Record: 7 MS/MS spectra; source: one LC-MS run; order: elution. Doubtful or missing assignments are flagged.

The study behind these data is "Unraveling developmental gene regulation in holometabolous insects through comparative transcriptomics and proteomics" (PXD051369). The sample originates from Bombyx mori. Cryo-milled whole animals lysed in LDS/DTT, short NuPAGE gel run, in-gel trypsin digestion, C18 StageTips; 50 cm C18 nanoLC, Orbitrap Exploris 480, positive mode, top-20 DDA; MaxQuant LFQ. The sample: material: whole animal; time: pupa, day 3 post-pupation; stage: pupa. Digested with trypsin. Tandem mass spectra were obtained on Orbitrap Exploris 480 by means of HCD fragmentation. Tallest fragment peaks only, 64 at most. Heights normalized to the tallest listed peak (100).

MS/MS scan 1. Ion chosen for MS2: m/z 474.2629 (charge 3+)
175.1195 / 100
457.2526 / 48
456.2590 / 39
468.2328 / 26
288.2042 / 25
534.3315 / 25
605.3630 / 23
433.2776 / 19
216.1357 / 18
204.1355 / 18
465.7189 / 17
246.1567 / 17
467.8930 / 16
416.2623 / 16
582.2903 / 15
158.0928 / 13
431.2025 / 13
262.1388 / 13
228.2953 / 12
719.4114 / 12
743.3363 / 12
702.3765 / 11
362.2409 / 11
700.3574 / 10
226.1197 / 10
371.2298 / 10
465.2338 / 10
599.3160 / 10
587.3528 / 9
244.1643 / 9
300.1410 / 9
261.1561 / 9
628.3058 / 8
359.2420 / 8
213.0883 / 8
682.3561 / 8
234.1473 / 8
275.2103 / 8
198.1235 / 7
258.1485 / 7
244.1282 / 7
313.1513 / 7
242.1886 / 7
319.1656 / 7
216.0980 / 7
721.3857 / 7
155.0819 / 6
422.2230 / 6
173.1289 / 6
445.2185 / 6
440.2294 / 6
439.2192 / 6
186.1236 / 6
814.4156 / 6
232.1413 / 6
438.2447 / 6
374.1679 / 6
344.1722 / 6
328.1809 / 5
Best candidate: KLENNTNATASKK at M+2
Assignment confidence: 0.99
Other candidates: none
Peak assignments: 226.1197 [int. ATA-H2O]; 242.1886 [b2]; 244.1282 [int. ATA]; 275.2103 [y2]; 362.2409 [y3]; 371.2298 [b3]; 433.2776 [y4]; 534.3315 [y5]; 582.2903 [b5-NH3]; 587.3528 [y6-H2O]; 599.3160 [b5]; 605.3630 [y6]; 628.3058 [b12-NH3^2+]; 682.3561 [b6-H2O]; 700.3574 [b6]; 702.3765 [y7-NH3]; 719.4114 [y7]; 814.4156 [b7]

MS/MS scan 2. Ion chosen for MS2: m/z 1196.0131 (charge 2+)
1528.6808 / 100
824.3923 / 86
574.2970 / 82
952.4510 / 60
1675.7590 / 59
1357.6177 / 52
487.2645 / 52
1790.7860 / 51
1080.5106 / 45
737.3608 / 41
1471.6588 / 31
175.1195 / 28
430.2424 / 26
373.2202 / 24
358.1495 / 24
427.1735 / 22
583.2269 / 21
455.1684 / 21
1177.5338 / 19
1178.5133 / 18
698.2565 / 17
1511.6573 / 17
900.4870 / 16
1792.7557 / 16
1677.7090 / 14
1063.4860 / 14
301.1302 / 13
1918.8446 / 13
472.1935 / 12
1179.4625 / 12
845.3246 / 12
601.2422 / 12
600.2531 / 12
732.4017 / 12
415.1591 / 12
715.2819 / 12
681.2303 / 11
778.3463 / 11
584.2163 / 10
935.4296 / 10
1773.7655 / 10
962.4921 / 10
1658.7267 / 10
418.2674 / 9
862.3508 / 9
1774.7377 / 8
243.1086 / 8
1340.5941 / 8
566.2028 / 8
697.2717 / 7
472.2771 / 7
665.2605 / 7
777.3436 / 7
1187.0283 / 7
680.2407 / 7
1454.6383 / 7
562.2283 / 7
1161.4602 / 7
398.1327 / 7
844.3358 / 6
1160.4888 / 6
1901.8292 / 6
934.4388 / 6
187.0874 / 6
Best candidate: GGWGNQDFGNYNQQSYSGGPTR at M+1
Assignment confidence: 0.99
Other candidates: none
Peak assignments: 175.1195 [y1]; 243.1086 [int. NQ]; 301.1302 [b3]; 358.1495 [b4]; 373.2202 [y3]; 415.1591 [int. GNQD]; 430.2424 [y4]; 455.1684 [b5-NH3]; 472.1935 [b5]; 487.2645 [y5]; 574.2970 [y6]; 583.2269 [b6-NH3]; 600.2531 [b6]; 697.2717 [b7-H2O]; 698.2565 [b7-NH3]; 715.2819 [b7]; 737.3608 [y7]; 824.3923 [y8]; 844.3358 [b8-H2O]; 845.3246 [b8-NH3]; 862.3508 [b8]; 934.4388 [y9-H2O]; 935.4296 [y9-NH3]; 952.4510 [y9]; 1063.4860 [y10-NH3]; 1080.5106 [y10]; 1177.5338 [y11-NH3]; 1179.4625 [b11-NH3]; 1340.5941 [y12-NH3]; 1357.6177 [y12]; 1454.6383 [y13-NH3]; 1471.6588 [y13]; 1511.6573 [y14-NH3]; 1528.6808 [y14]; 1658.7267 [y15-NH3]; 1675.7590 [y15]; 1773.7655 [y16-NH3]; 1790.7860 [y16]; 1918.8446 [y17]

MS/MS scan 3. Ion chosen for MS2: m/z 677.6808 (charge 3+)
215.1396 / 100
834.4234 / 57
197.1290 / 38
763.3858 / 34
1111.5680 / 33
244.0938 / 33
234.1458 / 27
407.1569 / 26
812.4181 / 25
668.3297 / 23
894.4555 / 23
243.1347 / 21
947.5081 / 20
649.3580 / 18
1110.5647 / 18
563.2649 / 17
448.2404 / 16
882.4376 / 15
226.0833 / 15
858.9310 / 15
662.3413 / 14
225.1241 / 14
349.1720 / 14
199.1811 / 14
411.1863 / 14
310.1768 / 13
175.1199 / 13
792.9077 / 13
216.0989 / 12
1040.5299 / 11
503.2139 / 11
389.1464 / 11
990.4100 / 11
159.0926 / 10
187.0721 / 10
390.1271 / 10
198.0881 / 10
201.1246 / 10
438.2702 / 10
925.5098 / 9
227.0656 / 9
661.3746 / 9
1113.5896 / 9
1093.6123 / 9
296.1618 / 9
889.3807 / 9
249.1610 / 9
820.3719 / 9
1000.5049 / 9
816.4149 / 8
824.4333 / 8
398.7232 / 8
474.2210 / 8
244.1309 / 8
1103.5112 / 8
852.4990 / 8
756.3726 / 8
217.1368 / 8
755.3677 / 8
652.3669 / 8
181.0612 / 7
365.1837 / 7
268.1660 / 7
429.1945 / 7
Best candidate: ELADQNEHLQSLVDKYK at M+1
Assignment confidence: 0.99
Other candidates: none
Peak assignments: 215.1396 [a2]; 225.1241 [b2-H2O]; 243.1347 [b2]; 296.1618 [b3-H2O]; 310.1768 [y2]; 411.1863 [b4-H2O]; 429.1945 [b4]; 438.2702 [y3]; 652.3669 [y5]; 792.9077 [y13-NH3^2+]; 852.4990 [y7]; 858.9310 [y14^2+]; 894.4555 [y15^2+]; 1093.6123 [y9]

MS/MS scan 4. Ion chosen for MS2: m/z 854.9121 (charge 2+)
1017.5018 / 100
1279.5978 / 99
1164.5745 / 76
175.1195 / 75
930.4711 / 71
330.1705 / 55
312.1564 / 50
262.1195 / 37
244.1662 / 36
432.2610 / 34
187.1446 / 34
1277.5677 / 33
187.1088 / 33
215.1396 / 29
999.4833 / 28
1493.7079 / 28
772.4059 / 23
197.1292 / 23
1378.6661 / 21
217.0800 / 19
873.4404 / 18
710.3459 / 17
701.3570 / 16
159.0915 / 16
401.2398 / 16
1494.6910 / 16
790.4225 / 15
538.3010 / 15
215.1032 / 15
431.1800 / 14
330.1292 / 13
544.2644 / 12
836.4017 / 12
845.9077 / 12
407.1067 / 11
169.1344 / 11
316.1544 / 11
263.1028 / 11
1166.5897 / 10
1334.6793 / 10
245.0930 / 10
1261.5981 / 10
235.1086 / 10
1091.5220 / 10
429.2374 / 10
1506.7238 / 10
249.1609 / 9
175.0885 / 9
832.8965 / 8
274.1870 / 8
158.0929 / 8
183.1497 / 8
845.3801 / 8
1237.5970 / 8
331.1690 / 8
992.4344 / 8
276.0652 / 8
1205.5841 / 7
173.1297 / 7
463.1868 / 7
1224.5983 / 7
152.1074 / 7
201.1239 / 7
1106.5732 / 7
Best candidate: LTDVDFSGTAYYTVR at M+1
Assignment confidence: 0.90
Other candidates: none
Peak assignments: 158.0929 [y1-NH3]; 173.1297 [int. TV-CO]; 175.1195 [y1]; 187.1088 [int. DV-CO]; 187.1446 [a2]; 197.1292 [b2-H2O]; 201.1239 [int. TV]; 215.1032 [int. DV]; 215.1396 [b2]; 235.1086 [int. FS]; 263.1028 [int. DF]; 274.1870 [y2]; 312.1564 [b3-H2O]; 330.1292 [int. DVD]; 330.1705 [b3]; 401.2398 [a4]; 429.2374 [b4]; 431.1800 [int. TDVD]; 538.3010 [y4]; 544.2644 [b5]; 701.3570 [y5]; 772.4059 [y6]; 845.9077 [precursor-NH3^2+]; 873.4404 [y7]; 930.4711 [y8]; 999.4833 [y9-H2O]; 1017.5018 [y9]; 1164.5745 [y10]; 1261.5981 [y11-H2O]; 1279.5978 [y11]; 1378.6661 [y12]; 1493.7079 [y13]

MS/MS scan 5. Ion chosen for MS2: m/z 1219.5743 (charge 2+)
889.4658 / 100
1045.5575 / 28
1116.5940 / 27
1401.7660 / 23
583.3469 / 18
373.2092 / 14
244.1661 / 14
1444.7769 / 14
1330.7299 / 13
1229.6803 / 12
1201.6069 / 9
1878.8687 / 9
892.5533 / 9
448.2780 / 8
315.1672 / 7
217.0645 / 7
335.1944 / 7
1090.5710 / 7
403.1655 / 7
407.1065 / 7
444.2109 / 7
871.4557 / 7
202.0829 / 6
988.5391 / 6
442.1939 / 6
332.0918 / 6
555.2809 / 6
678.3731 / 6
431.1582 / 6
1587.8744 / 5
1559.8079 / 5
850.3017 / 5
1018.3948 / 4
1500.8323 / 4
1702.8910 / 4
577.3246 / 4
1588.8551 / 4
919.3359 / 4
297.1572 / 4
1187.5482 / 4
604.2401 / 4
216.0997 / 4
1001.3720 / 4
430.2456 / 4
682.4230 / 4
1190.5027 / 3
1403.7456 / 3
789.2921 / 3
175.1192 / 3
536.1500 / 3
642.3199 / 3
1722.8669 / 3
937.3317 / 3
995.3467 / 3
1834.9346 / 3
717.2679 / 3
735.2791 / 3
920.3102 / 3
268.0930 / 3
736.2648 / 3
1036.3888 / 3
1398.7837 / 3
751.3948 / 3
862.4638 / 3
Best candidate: NSLEC[+57.0215]MDSVATLAGVPNTELSTK at M+1
Assignment confidence: 0.90
Other candidates: none
Peak assignments: 202.0829 [b2]; 216.0997 [int. NT]; 297.1572 [b3-H2O]; 315.1672 [b3]; 335.1944 [y3]; 403.1655 [int. LEC[+57.0215]]; 407.1065 [int. C[+57.0215]MD]; 442.1939 [int. PNTE]; 444.2109 [b4]; 448.2780 [y4]; 536.1500 [int. EC[+57.0215]MD]; 555.2809 [int. PNTEL]; 577.3246 [y5]; 604.2401 [b5]; 678.3731 [y6]; 717.2679 [b6-H2O]; 735.2791 [b6]; 850.3017 [b7]; 871.4557 [y8-H2O]; 889.4658 [y8]; 919.3359 [b8-H2O]; 920.3102 [b8-NH3]; 937.3317 [b8]; 988.5391 [y9]; 1018.3948 [b9-H2O]; 1045.5575 [y10]; 1116.5940 [y11]; 1229.6803 [y12]; 1330.7299 [y13]; 1401.7660 [y14]; 1500.8323 [y15]; 1587.8744 [y16]; 1702.8910 [y17]

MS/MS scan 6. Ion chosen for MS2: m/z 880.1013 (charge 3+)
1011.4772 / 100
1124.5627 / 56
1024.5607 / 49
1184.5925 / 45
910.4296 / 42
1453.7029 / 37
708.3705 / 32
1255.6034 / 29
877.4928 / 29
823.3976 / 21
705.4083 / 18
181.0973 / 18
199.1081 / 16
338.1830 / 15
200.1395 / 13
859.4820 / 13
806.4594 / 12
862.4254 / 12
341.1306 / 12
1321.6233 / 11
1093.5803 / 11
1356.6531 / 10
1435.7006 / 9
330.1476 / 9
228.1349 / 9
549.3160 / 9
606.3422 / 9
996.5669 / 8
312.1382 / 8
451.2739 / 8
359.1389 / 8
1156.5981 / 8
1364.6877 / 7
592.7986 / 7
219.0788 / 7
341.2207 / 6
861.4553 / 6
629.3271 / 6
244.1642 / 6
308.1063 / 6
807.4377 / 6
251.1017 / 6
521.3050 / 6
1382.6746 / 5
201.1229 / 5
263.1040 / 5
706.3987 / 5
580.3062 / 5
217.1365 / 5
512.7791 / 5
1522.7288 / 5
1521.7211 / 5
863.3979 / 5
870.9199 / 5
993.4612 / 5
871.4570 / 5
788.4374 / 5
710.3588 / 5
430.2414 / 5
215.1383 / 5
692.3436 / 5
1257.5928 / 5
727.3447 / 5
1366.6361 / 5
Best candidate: NLLAHGVTAFC[+57.0215]PTMITSDQEIYR at M+1
Assignment confidence: 0.99
Other candidates: none
Peak assignments: 181.0973 [int. PT-H2O]; 199.1081 [int. PT]; 200.1395 [a2]; 201.1229 [int. VT]; 215.1383 [int. IT]; 228.1349 [b2]; 308.1063 [int. FC[+57.0215]]; 312.1382 [int. PTM-H2O]; 330.1476 [int. PTM]; 338.1830 [y2]; 341.1306 [int. C[+57.0215]PT-H2O]; 341.2207 [b3]; 359.1389 [int. C[+57.0215]PT]; 430.2414 [b9-H2O^2+]; 512.7791 [b10^2+]; 549.3160 [b5]; 580.3062 [y4]; 592.7986 [b11^2+]; 606.3422 [b6]; 705.4083 [b7]; 708.3705 [y5]; 788.4374 [b8-H2O]; 806.4594 [b8]; 823.3976 [y6]; 859.4820 [b9-H2O]; 877.4928 [b9]; 910.4296 [y7]; 993.4612 [y8-H2O]; 996.5669 [a10]; 1011.4772 [y8]; 1024.5607 [b10]; 1124.5627 [y9]; 1156.5981 [a11]; 1184.5925 [b11]; 1255.6034 [y10]; 1356.6531 [y11]; 1364.6877 [b13-H2O]; 1435.7006 [y12-H2O]; 1453.7029 [y12]

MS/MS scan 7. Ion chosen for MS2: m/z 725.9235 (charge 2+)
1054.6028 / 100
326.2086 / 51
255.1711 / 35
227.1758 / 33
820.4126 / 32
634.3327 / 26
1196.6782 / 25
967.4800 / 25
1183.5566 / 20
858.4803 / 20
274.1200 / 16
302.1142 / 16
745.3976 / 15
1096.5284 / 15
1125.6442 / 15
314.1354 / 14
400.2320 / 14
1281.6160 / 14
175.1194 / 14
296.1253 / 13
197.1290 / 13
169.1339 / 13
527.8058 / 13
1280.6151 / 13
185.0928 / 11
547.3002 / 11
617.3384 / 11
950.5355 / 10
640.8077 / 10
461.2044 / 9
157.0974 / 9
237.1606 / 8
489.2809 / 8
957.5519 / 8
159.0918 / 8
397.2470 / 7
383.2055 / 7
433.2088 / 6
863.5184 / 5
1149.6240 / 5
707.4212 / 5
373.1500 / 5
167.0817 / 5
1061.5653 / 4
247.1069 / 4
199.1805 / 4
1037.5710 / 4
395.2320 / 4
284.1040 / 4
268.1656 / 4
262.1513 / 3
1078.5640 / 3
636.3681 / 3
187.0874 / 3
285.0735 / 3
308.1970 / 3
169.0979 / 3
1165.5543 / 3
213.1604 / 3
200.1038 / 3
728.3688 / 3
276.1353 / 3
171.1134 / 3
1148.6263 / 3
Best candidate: [+42.0106]-VLAAPVLQQGAVSR
Assignment confidence: 0.80
Other candidates: another sequence or form (confidence 0.20)
Peak assignments: 169.0979 [int. AP]; 169.1339 [int. PV-CO]; 171.1134 [int. AV]; 175.1194 [y1]; 197.1290 [int. PV]; 213.1604 [int. VL]; 227.1758 [a2]; 237.1606 [b2-H2O]; 255.1711 [b2]; 262.1513 [y2]; 268.1656 [int. APV]; 308.1970 [b3-H2O]; 326.2086 [b3]; 397.2470 [b4]; 489.2809 [y5]; 527.8058 [y10^2+]; 617.3384 [y6]; 728.3688 [y7-NH3]; 745.3976 [y7]; 858.4803 [y8]; 957.5519 [y9]; 1037.5710 [y10-NH3]; 1054.6028 [y10]; 1125.6442 [y11]; 1196.6782 [y12]